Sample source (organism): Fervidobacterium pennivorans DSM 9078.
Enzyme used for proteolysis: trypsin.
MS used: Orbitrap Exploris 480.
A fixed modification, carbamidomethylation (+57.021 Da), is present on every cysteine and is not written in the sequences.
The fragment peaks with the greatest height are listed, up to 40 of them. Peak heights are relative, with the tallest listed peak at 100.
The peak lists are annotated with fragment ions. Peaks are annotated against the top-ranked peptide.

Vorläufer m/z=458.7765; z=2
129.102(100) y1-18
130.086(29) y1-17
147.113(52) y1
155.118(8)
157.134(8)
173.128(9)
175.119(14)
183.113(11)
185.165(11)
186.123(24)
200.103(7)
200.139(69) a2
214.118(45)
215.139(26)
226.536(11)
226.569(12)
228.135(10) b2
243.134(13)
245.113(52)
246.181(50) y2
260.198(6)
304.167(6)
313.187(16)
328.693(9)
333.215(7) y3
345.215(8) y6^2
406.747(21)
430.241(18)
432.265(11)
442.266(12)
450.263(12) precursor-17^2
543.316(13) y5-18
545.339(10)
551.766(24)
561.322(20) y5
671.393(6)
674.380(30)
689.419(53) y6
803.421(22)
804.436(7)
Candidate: NIKEVSVK - confident
Modified residues: none
Calculated mass: 915.5389 Da
Precursor error: -0.5 ppm
Intensity explained: 48%
From protein: Radical SAM-linked protein (Ferpe_0329, H9UAC7)
Residues: 82-89
Precursor neutral mass: 915.538 Da
Stretches of unproven order: N1-I2, E4-V5